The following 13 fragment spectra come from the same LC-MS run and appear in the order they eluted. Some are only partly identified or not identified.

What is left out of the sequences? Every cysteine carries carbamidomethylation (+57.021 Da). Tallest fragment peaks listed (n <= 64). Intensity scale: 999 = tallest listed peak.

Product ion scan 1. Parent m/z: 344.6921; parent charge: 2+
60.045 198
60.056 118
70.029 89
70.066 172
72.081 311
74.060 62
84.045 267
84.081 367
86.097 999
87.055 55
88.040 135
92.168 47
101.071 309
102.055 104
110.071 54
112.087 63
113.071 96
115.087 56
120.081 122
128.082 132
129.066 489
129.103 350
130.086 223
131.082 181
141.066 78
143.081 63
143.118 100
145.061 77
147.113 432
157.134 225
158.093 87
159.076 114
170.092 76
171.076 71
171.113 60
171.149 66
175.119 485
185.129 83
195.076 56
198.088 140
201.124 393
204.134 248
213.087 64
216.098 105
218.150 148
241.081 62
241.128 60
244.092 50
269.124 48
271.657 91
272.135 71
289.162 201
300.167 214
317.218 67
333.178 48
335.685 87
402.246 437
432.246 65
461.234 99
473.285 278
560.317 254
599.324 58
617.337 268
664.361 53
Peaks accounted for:
175.119 → y1 +R
289.162 → y2 +N
402.246 → y3 +L
473.285 → y4 +A
560.317 → y5 +S
617.337 → y6 +G
129.066 → b2 +AG
216.098 → b3 +S
158.093 → y1-NH3
272.135 → y2-NH3
271.657 → y5-H2O 2+
599.324 → y6-H2O
300.167 → y6-H2O 2+
198.088 → b3-H2O
269.124 → b4-H2O
101.071 → a2
335.685 → p-H2O 2+
131.082 → int. SA-CO
141.066 → int. SA-H2O
145.061 → int. GS
157.134 → int. AL-CO
159.076 → int. SA
185.129 → int. AL
60.045 → imm(S)
86.097 → imm(L/I)
87.055 → imm(N)
112.087 → imm(R-NH3)
Rank 1: AGSALNR
Assignment confidence: 0.95

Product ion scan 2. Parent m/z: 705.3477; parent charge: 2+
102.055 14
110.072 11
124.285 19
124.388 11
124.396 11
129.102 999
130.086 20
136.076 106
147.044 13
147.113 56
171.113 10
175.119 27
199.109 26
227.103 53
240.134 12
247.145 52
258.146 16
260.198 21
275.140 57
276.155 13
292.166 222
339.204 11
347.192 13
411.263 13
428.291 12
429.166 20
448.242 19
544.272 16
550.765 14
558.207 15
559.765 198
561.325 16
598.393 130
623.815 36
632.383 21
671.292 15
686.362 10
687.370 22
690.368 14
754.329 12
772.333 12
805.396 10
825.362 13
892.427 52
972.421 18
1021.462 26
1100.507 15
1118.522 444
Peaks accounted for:
147.113 → y1 +K
276.155 → y2 +E
347.192 → y3 +A
448.242 → y4 +T
561.325 → y5 +L
690.368 → y6 +E
805.396 → y7 +D
892.427 → y8 +S
1021.462 → y9 +E
1118.522 → y10 +P
559.765 → y10 2+
623.815 → y11 2+ +K
292.166 → b2 +YK
129.102 → y1-H2O
130.086 → y1-NH3
258.146 → y2-H2O
1100.507 → y10-H2O
550.765 → y10-H2O 2+
275.140 → b2-NH3
199.109 → int. PE-CO
227.103 → int. PE
558.207 → int. PESDE
671.292 → int. PESDEL
102.055 → imm(E)
136.076 → imm(Y)
Rank 1: YKPESDELTAEK
Assignment confidence: 0.99

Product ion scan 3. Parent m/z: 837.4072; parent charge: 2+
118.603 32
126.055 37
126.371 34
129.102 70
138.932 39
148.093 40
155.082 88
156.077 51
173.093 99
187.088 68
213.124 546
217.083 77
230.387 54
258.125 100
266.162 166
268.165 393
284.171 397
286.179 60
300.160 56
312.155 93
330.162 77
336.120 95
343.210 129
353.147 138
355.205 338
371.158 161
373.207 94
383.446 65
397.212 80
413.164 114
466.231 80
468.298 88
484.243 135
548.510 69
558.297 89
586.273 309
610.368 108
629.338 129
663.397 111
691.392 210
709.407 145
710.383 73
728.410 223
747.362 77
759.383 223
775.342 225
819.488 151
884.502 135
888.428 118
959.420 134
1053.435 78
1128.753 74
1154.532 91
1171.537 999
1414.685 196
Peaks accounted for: nothing assigned
Rank 1: unknown

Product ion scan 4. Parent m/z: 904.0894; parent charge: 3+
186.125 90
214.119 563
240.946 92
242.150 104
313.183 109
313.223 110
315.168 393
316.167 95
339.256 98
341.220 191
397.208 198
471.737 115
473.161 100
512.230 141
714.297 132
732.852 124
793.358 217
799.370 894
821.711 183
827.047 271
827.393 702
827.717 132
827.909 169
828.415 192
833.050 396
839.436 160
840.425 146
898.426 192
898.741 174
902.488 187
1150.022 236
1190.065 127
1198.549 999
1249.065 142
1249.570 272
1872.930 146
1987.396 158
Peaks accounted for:
397.208 → y3 +SYK
512.230 → y4 +D
714.297 → y6 +SD
827.393 → y7 +L
1150.022 → y21 2+
1198.549 → y22 2+ +P
799.370 → y22 3+
1249.065 → y23 2+ +T
833.050 → y23 3+
214.119 → b2 +VN
315.168 → b3 +T
186.125 → a2
898.426 → p-NH3 3+
242.150 → int. QL
1249.570 → y23 2+ isotope
Rank 1: VNTPGSQEEDSRPSSAQLLSDDSYK
Assignment confidence: 0.90

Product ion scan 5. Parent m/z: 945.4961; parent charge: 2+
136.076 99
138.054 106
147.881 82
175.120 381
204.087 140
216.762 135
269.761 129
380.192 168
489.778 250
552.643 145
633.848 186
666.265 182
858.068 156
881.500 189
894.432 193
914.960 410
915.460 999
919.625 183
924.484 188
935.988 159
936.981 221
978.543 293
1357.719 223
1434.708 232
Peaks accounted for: nothing assigned
Rank 1: unknown

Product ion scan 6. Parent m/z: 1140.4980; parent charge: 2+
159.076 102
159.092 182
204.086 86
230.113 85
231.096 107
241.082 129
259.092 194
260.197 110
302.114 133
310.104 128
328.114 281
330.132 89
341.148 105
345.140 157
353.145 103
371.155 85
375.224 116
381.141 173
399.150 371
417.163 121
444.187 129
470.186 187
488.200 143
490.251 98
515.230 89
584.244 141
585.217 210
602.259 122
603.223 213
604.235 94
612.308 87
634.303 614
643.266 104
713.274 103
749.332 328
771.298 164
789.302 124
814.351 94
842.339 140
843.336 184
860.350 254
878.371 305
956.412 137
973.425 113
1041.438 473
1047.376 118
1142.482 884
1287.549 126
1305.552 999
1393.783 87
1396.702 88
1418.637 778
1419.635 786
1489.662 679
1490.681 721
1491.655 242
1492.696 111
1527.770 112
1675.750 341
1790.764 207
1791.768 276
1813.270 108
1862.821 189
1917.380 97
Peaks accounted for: nothing assigned
Rank 1: unknown

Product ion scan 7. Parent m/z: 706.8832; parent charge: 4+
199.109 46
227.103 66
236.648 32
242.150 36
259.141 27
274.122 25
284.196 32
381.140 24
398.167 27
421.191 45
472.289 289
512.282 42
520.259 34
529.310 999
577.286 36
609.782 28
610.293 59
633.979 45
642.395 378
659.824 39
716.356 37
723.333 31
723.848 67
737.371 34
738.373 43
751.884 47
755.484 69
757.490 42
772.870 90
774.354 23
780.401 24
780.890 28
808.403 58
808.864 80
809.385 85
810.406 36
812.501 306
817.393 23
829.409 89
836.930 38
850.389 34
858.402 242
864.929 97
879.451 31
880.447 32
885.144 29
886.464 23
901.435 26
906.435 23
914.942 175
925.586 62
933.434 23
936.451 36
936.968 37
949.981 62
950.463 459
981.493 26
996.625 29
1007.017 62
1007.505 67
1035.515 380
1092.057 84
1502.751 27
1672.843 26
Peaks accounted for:
472.289 → y4
236.648 → y4 2+
529.310 → y5 +G
642.395 → y6 +L
755.484 → y7 +L
812.501 → y8 +G
925.586 → y9 +L
996.625 → y10 +A
885.144 → y26 3+
398.167 → b4
808.864 → b16 2+
858.402 → b17 2+ +V
914.942 → b18 2+ +L
610.293 → b18 3+
950.463 → b19 2+ +A
633.979 → b19 3+
1035.515 → b21 2+ +LG
1092.057 → b22 2+ +L
259.141 → y2-NH3
512.282 → y5-NH3
381.140 → b4-NH3
906.435 → b18-NH3 2+
199.109 → int. PE-CO
227.103 → int. PE
242.150 → int. ALG
284.196 → int. AVL
Rank 1: GNPEPSVHCARPEGGAVLALGLLGPVTR
Assignment confidence: 0.90

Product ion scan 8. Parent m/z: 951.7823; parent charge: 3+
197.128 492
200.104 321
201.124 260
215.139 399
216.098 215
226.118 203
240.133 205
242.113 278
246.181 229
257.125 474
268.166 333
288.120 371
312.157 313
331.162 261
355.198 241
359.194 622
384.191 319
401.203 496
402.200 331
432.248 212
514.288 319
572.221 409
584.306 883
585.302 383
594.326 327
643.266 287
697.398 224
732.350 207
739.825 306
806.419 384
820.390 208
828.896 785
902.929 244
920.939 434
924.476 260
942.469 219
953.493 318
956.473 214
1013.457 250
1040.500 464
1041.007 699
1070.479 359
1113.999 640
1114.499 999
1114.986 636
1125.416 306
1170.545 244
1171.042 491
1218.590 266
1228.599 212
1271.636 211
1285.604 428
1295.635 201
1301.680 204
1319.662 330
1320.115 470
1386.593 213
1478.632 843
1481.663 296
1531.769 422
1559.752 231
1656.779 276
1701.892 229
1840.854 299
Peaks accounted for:
1478.632 → y12
739.825 → y12 2+
1013.457 → y17 2+
1070.479 → y18 2+ +N
1113.999 → y19 2+ +S
1170.545 → y20 2+ +L
1320.115 → y23 2+ +ADL
215.139 → b2 +IT
401.203 → b4 +AD
514.288 → b5 +L
197.128 → b2-H2O
268.166 → b3-H2O
288.120 → int. TAD
1114.499 → y19 2+ isotope
1171.042 → y20 2+ isotope
Rank 1: ITADLLSNGIDVYPQKEFDEDAEDR
Assignment confidence: 0.90

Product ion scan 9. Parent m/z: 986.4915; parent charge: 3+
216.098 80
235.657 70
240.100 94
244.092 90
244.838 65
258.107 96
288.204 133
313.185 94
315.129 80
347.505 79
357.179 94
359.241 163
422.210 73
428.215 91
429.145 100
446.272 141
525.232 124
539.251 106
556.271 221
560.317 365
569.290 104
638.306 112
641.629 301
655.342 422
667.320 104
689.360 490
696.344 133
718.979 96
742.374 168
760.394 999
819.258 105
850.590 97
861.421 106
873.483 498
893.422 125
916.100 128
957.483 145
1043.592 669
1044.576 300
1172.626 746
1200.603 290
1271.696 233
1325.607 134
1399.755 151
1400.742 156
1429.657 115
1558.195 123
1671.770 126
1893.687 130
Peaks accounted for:
288.204 → y2 +LR
359.241 → y3 +A
446.272 → y4 +S
560.317 → y5 +N
689.360 → y6 +E
760.394 → y7 +A
873.483 → y8 +L
1043.592 → y10 +GL
1172.626 → y11 +E
1271.696 → y12 +V
1399.755 → y13 +Q
957.483 → y18 2+
313.185 → b3 +ALQ
428.215 → b4 +D
556.271 → b5 +Q
655.342 → b6 +V
742.374 → b7 +S
1429.657 → b14
539.251 → b5-NH3
216.098 → int. SQ
240.100 → int. QE-H2O
244.092 → int. QD
258.107 → int. QE
315.129 → int. DAQ
357.179 → int. LQD
Rank 1: ALQDQVSSQSADAQEQVEGLLAENSALR
Assignment confidence: 0.99

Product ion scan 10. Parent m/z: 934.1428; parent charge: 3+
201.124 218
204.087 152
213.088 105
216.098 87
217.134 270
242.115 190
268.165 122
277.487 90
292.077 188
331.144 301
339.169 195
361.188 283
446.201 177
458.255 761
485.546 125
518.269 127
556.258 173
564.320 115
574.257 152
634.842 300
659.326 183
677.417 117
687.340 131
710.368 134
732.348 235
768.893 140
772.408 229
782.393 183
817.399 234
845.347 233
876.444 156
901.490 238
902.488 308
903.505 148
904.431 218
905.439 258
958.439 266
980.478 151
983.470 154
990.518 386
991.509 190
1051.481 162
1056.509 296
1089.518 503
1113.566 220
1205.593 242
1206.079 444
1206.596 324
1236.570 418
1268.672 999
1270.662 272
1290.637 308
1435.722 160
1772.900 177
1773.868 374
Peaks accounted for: nothing assigned
Rank 1: unidentified

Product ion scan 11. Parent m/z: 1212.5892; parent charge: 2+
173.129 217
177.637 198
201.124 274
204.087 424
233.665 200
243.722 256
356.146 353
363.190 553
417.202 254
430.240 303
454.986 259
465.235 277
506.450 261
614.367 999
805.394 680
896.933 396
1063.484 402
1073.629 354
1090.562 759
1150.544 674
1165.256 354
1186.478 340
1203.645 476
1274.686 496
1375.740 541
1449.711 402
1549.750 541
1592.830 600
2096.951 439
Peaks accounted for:
363.190 → y3 +SEK
805.394 → y7
1090.562 → y10 +ATL
1203.645 → y11 +L
1274.686 → y12 +A
1375.740 → y13 +T
896.933 → y17 2+
201.124 → b2 +SL
173.129 → a2
Rank 1: SLQTDSSNTDTALATLEEALSEK
Assignment confidence: 0.90

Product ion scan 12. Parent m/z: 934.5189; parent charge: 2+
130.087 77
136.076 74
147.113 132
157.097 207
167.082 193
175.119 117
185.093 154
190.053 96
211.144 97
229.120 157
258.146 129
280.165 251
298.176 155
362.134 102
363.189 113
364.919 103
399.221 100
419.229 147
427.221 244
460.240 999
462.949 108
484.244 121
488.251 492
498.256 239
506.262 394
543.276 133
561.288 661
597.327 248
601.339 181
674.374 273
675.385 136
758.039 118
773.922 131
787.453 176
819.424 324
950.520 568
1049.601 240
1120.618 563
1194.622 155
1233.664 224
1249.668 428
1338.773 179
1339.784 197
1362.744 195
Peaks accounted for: nothing assigned
Rank 1: unknown

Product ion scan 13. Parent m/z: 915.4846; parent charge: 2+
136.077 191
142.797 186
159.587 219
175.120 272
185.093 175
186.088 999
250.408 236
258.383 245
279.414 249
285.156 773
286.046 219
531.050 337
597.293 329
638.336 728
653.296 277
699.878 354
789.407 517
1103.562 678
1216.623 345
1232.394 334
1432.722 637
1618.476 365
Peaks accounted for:
175.120 → y1 +R
789.407 → y6
1103.562 → y9 +NSI
1432.722 → y12 +SEL
186.088 → b2 +AN
285.156 → b3 +V
597.293 → b6-NH3
Rank 1: ANVISELNSILQQMNR
Assignment confidence: 0.90

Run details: The material is from Mus musculus. The study tests a simple gas-curtain device (NanoBlow) that keeps contaminant ions out of the mass spectrometer inlet during nanoLC-MS. A mouse brain tryptic digest was injected repeatedly at two peptide loads to follow contaminant build-up and peptide identifications over many injections. Conditions of this sample: material: brain tryptic digest; dose: 100 ng peptide injected. The proteins had been digested by trypsin. Setup: Q Exactive, HCD.